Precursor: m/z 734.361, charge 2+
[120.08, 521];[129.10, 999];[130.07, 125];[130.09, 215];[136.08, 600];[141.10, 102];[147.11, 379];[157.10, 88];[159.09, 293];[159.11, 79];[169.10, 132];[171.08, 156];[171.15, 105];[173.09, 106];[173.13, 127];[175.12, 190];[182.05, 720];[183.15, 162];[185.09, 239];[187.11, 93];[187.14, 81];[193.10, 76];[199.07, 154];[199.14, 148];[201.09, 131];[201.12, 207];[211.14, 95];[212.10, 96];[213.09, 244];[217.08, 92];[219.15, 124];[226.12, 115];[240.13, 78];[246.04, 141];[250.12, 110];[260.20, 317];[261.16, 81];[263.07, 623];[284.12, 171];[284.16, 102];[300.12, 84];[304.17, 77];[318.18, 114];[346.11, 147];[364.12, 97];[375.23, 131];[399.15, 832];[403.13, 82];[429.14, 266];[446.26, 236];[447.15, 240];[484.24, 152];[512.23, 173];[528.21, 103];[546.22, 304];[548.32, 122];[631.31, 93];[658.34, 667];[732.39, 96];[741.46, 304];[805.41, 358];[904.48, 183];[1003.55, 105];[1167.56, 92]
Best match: DM(+15.99)TTVVFPDADIK
Match confidence: 0.90
Alternative assignments: none
PTMs: oxidation on M2; Formula: C64H102N14O23S; Theoretical neutral mass: 1466.6963 Da; Explained intensity: 50%; Bonds covered: 10 of 12; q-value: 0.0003; Organism: Treponema denticola; Neutral mass: 1466.707 Da; Order taken from the database: D1-M2, P8-D9
Peak assignments:
imm. F 120.08
y1-H2O 129.10
y1-NH3 130.09
y1 147.11
b2-CH4SO 199.07
y2 260.20
b2 263.07
internal PDA 284.12
b3-H2O 346.11
b3 364.12
y3 375.23
internal PDAD 399.15
y4 446.26
b4-H2O 447.15
internal PDADI 512.23
b5-H2O 546.22
y6 658.34
y7 805.41
y8 904.48
y9 1003.55

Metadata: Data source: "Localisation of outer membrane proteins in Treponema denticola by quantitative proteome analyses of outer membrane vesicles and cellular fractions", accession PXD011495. The sample under study is from Treponema denticola ATCC 35405. Experimental condition: strain: ATCC 35405. Digestion was done with trypsin. Spectra were acquired by HCD fragmentation; the instrument was Q Exactive.